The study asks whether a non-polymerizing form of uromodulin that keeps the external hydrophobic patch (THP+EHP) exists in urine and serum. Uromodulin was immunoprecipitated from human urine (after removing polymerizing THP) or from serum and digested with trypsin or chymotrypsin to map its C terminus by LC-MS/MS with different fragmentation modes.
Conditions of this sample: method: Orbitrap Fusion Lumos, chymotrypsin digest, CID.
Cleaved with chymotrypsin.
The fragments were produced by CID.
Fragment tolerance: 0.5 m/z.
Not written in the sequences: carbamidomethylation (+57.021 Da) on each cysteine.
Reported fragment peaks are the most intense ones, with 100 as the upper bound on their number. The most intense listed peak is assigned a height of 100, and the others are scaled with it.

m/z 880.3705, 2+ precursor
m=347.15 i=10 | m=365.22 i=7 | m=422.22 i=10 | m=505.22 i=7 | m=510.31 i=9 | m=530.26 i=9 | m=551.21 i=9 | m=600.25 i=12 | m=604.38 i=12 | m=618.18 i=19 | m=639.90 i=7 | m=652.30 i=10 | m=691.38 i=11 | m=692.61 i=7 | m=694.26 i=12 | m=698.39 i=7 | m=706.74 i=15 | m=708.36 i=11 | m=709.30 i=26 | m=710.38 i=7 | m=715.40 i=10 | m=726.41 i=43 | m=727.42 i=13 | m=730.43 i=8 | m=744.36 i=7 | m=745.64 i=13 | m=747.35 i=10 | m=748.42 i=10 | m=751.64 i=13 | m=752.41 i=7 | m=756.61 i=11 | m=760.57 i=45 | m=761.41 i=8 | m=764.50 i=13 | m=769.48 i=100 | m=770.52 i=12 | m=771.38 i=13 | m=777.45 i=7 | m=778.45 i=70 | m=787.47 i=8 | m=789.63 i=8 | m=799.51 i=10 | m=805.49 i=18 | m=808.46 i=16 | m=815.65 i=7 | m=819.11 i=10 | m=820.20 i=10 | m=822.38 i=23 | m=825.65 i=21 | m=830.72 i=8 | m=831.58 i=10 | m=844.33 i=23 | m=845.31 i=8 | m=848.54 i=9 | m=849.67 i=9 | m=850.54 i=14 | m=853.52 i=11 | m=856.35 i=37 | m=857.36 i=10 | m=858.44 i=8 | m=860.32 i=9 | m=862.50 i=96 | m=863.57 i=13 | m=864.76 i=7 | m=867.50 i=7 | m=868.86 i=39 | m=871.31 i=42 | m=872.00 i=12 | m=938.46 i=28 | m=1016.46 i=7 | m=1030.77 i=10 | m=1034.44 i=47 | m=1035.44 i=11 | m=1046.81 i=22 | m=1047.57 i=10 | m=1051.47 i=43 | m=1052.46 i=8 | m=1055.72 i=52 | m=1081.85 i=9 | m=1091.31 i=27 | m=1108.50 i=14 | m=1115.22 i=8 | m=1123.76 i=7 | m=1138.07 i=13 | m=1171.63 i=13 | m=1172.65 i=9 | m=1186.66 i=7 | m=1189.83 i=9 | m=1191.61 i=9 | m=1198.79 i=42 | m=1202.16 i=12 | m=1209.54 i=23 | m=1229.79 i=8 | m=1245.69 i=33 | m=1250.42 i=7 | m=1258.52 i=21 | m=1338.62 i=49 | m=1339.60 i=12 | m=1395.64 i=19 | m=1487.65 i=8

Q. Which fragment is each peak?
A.
mz,ion
778.45,b15(2+)
1338.62,b13
1034.44,y9
726.41,b7
1051.47,b10
871.31,precursor-H2O(2+)
938.46,b9
709.30,y6 or b7-NH3
822.38,y7
1209.54,b12
1258.52,y11
1395.64,b14
808.46,y14(2+)
1108.50,b11
1171.63,y10
727.42,b7+i
1339.60,b13+i
708.36,b7-H2O
1035.44,y9+i
652.30,y5
347.15,y2-H2O
422.22,y3
1172.65,y10+i
551.21,y4
1191.61,b12-H2O
1487.65,y13
1052.46,b10+i
365.22,y2
1016.46,y9-H2O
698.39,a7
744.36,y13(2+)

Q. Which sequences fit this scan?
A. GSQTQSHPDLGTEGCW
Chance of being right: 99%

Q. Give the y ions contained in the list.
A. y2, y3, y4, y5, y7, y9, y10, y11, y13 and y14.